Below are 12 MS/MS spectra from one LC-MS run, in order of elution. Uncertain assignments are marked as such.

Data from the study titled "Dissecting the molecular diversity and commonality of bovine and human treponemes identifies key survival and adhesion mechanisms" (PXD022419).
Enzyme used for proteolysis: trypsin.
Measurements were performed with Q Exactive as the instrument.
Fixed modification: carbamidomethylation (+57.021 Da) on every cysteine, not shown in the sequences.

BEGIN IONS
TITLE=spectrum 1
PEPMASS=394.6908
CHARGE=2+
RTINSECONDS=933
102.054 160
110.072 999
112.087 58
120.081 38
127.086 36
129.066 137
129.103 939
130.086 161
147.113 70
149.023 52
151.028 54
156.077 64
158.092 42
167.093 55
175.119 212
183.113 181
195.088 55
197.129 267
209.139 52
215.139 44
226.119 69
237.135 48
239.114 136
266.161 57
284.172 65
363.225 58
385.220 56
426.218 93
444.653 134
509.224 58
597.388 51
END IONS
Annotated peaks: none
Candidate peptides: unidentified

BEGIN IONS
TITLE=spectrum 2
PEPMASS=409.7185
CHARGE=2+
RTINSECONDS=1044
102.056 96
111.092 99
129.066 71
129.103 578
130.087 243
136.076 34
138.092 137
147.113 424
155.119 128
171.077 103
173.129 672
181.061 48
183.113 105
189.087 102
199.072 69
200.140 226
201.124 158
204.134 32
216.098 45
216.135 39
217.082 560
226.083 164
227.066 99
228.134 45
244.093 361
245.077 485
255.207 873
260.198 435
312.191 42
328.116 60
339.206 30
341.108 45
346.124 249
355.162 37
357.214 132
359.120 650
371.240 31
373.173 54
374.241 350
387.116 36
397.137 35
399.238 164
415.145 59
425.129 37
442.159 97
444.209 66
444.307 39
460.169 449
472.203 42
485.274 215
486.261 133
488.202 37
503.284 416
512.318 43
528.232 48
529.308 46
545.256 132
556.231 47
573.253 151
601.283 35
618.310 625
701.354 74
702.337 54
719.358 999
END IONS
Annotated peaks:
- y1+, 147.113
- y2+, 260.198
- y3+, 374.241
- y4+, 503.284
- y5+, 618.310
- y6+, 719.358
- b2+, 201.124
- y1-H2O+, 129.103
- y1-NH3+, 130.087
- y3-NH3+, 357.214
- y4-H2O+, 485.274
- y4-NH3+, 486.261
- y5-NH3+, 601.283
- y6-H2O+, 701.354
- y6-NH3+, 702.337
- b2-H2O+, 183.113
- a2+, 173.129
- internal TD-CO, 189.087
- internal TD-H2O, 199.072
- internal NL-CO, 200.140
- internal EN-CO, 216.098
- internal TD, 217.082
- internal EN-H2O, 226.083
- internal DE-H2O, 227.066
- internal NL, 228.134
- internal EN, 244.093
- internal DE, 245.077
- internal TDE-H2O, 328.116
- internal DEN-H2O, 341.108
- internal TDE, 346.124
- internal DEN, 359.120
- internal TDEN, 460.169
- internal DENL, 472.203
- Imm-E, 102.056
Candidate peptides:
* VTDENLK 0.98
Backbone bonds with an ion: 6 of 6 | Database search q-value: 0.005

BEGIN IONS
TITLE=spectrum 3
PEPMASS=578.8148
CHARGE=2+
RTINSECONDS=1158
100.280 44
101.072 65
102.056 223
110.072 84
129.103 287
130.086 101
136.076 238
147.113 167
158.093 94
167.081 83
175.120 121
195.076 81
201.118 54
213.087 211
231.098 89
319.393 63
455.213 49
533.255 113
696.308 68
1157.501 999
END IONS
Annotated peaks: none
Candidate peptides: unidentified

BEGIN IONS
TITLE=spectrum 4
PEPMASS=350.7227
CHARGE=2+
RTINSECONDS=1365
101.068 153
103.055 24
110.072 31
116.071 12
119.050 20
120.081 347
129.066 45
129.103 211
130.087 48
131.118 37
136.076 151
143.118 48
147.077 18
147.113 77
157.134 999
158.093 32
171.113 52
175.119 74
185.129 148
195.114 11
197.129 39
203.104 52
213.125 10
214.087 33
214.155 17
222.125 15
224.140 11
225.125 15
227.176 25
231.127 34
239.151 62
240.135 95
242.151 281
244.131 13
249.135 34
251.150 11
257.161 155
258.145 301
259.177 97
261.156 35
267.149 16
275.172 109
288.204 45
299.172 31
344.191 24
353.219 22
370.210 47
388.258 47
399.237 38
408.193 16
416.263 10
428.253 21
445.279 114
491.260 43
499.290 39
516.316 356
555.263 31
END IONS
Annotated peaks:
- y1+, 147.113
- y2+, 275.172
- y3+, 388.258
- y4+, 445.279
- y5+, 516.316
- b2+, 185.129
- y1-H2O+, 129.103
- y1-NH3+, 130.087
- y2-H2O+, 257.161
- y2-NH3+, 258.145
- y4-NH3+, 428.253
- y5-NH3+, 499.290
- a2+, 157.134
- internal AG, 129.066
- internal GL-CO, 143.118
- internal GL, 171.113
- internal LQ-CO, 214.155
- internal LQ, 242.151
- internal GLQ, 299.172
- internal AGLQ, 370.210
Candidate peptides:
* AIAGLQK 0.90
Backbone bonds with an ion: 5 of 6 | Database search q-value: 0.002

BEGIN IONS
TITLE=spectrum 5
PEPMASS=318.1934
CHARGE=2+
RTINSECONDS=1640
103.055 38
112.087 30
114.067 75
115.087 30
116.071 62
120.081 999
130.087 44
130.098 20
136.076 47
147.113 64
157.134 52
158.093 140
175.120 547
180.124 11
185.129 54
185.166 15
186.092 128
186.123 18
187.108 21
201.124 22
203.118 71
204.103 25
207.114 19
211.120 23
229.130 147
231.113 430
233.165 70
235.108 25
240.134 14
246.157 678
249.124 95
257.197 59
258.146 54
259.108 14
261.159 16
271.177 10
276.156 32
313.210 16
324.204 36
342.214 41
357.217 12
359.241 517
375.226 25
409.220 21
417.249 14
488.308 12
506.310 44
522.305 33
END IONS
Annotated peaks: none
Candidate peptides: no reliable match

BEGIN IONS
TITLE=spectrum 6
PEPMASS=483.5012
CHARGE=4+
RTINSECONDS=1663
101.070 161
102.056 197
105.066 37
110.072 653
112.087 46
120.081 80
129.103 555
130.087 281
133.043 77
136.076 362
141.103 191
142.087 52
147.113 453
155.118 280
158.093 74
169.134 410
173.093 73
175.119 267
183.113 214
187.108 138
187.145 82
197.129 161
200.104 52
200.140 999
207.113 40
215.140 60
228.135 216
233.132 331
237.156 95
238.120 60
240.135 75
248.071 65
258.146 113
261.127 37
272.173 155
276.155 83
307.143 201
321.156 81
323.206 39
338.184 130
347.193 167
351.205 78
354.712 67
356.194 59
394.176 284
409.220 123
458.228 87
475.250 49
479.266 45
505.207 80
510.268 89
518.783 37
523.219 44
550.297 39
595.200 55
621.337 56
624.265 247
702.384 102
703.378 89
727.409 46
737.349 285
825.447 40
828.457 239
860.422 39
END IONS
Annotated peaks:
- y1+, 175.119
- y2+, 338.184
- y3+, 409.220
- y4+, 510.268
- b7+, 828.457
- b9++, 518.783
- y1-NH3+, 158.093
- y2-NH3+, 321.156
- Imm-Q, 101.070
- Imm-E, 102.056
- Imm-H, 110.072
- Imm-R-NH3, 112.087
- Imm-Y, 136.076
Candidate peptides:
* TQIRDTLHAQQETAYR 0.90
Backbone bonds with an ion: 6 of 15 | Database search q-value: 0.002
Probable second peptide in the scan: NILTESCK/2 at m/z 482.74, with y1+ 147.113, b2+ 228.135, y2+ 307.143, y3+ 394.176, y4+ 523.219, y5+ 624.265, y6+ 737.349

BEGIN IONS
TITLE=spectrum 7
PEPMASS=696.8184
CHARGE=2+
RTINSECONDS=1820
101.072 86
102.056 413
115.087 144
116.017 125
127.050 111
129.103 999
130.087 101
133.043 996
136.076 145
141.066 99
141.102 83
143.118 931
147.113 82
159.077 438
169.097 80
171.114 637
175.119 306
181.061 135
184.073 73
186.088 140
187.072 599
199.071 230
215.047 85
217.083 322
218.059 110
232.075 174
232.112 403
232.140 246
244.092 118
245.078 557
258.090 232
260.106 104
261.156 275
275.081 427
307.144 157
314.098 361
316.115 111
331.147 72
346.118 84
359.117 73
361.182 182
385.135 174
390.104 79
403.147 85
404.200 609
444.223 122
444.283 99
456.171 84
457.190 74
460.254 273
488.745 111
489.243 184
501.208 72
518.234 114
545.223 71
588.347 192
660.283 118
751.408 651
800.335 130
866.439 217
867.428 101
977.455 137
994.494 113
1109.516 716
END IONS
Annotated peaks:
- y1+, 147.113
- y2+, 307.144
- y3+, 404.200
- y4+, 518.234
- b2+, 218.059
- b3+, 275.081
- y1-H2O+, 129.103
- y1-NH3+, 130.087
- y4-NH3+, 501.208
- a1+, 133.043
- Imm-E, 102.056
Candidate peptides:
* CGGSGTIIENPCK 0.80
* none of these 0.20
Probable second peptide in the scan: AVIDQDYKVEGR/2 at m/z 696.86, with b2+ 171.114, y1+ 175.119, y2+ 232.140, y3+ 361.182, y4+ 460.254, y5+ 588.347, y6+ 751.408, y7+ 866.439, y8+ 994.494, y9+ 1109.516

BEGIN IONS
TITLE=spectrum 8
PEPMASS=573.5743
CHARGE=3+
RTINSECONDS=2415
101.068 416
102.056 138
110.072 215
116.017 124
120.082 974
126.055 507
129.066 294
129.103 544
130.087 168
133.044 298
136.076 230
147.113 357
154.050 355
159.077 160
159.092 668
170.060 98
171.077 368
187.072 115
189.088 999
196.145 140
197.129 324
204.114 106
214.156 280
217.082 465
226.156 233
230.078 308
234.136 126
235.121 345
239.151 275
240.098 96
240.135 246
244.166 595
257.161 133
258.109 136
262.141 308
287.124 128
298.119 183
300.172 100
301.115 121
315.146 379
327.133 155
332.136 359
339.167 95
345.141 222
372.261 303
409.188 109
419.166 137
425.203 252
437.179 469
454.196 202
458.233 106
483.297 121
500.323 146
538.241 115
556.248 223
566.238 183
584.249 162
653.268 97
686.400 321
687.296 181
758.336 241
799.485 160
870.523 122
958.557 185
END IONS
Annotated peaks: none
Candidate peptides: not identified
Part of the spectrum fits: SEQINDASALWQKPK/3 at m/z 572.30, with y1+ 147.113, b2+ 217.082, y2+ 244.166, b3+ 345.141, y3+ 372.261, y4+ 500.323, y5+ 686.400, b6+ 687.296, b7+ 758.336, y6+ 799.485, y7+ 870.523

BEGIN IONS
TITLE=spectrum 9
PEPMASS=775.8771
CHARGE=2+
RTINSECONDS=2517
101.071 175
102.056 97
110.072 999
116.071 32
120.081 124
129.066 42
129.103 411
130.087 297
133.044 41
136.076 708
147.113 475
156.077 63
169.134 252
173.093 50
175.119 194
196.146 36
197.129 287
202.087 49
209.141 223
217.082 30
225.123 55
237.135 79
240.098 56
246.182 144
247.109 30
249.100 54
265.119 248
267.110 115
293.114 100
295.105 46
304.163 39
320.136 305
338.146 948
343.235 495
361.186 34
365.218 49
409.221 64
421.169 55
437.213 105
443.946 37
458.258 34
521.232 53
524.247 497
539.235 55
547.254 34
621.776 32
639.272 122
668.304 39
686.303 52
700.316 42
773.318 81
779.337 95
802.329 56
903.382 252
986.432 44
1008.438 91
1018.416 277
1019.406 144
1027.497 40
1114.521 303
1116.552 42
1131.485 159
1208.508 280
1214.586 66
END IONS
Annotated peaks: none
Candidate peptides: unknown
Part of the spectrum fits: YEQLDTYDYGER/2 at m/z 776.34, with y1+ 175.119, b2+ 293.114, y2+ 304.163, b3+ 421.169, y4+ 524.247, y5+ 639.272, y7+ 903.382, y8+ 1018.416

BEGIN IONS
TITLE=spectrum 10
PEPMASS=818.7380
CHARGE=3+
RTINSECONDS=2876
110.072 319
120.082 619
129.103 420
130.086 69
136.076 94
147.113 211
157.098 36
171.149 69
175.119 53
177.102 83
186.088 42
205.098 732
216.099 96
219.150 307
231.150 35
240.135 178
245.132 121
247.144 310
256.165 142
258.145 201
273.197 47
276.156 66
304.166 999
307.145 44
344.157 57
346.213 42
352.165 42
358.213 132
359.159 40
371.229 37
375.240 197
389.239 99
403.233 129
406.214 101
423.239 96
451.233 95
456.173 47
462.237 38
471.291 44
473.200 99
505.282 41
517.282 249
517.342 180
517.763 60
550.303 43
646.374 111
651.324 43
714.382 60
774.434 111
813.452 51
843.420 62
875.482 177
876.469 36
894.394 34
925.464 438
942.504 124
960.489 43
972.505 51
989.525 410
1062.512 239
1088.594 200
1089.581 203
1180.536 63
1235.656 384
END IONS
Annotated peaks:
- y1+, 147.113
- y2+, 276.156
- y3+, 389.239
- y5+, 651.324
- y7+, 942.504
- y15++, 972.505
- y1-H2O+, 129.103
- y1-NH3+, 130.086
- y2-H2O+, 258.145
- y3-H2O+, 371.229
- y7-NH3+, 925.464
- internal FFK, 423.239
- Imm-F, 120.082
- Imm-Y, 136.076
Candidate peptides:
* EFSFFKFSSELYKYDFIEK 0.75
* none of these 0.25
Probable second peptide in the scan: FGVVFVNTGAEKLEK/2 at m/z 819.45, with b2+ 205.098, b3+ 304.166, b4+ 403.233, b5+ 550.303, y5+ 646.374, y7+ 774.434, y8+ 875.482, y9+ 989.525, y10+ 1088.594, y11+ 1235.656

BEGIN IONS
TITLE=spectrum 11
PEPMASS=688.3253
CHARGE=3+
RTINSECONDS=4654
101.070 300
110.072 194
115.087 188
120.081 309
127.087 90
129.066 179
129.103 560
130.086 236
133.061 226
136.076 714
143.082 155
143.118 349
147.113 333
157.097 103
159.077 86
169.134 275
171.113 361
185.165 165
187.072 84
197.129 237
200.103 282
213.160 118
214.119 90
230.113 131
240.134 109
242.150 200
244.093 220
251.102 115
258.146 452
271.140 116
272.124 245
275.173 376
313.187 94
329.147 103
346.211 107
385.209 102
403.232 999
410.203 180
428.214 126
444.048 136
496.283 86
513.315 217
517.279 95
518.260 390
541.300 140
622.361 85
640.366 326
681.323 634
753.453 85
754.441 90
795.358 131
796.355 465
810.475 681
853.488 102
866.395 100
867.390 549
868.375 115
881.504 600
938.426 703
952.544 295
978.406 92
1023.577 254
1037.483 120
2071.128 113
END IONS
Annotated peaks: none
Candidate peptides: unassigned

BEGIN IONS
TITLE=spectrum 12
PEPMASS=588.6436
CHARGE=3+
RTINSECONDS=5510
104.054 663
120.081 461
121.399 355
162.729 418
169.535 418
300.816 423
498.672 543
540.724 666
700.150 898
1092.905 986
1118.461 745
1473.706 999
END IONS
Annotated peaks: none
Candidate peptides: unknown